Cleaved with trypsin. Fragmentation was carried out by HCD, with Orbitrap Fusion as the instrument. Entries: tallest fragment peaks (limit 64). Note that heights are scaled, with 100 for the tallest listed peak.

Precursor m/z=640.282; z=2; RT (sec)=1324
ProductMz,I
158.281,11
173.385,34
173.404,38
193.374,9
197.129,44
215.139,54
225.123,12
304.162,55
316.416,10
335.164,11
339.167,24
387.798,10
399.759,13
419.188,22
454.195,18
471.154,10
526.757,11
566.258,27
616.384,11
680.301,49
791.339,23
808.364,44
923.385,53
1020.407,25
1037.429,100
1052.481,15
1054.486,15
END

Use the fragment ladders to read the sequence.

Precursor neutral mass is 1278.549 Da (m/z 640.282, charge state 2+).

y-ion series, C-terminus onward, starting at 19.018 (water plus a proton):
y2 304.162: +285.144 = a gap that could be E + R, or V + W
y3 419.188: +115.026 = D
y4 566.258: +147.070 = F
y5 680.301: +114.043 = N
y6 808.364: +128.063 = Q
y7 923.385: +115.021 = D
y8 1037.429: +114.044 = N
Difference between MH+ and the last y ion: 242.13 = a gap that could be E + L/I, or K + N

Reading, N- to C-terminus: <242.13>NDQNFD<285.144> (unresolved stretches are given as masses).

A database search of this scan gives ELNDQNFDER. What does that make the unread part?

EL weighs 242.127, for the gap of 242.13.
ER weighs 285.144, for the gap of 285.144.
Peptide mass: 1278.548 Da (calculated).

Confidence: near certain, 99%
Marked peaks:
| m/z | ion |
|---|---|
| 215.14 | a2 |
| 225.12 | b2-H2O |
| 304.16 | y2 |
| 339.17 | b3-H2O |
| 419.19 | y3 |
| 454.20 | b4-H2O |
| 566.26 | y4 |
| 680.30 | y5 |
| 791.34 | y6-NH3 |
| 808.36 | y6 |
| 923.39 | y7 |
| 1020.41 | y8-NH3 |
| 1037.43 | y8 |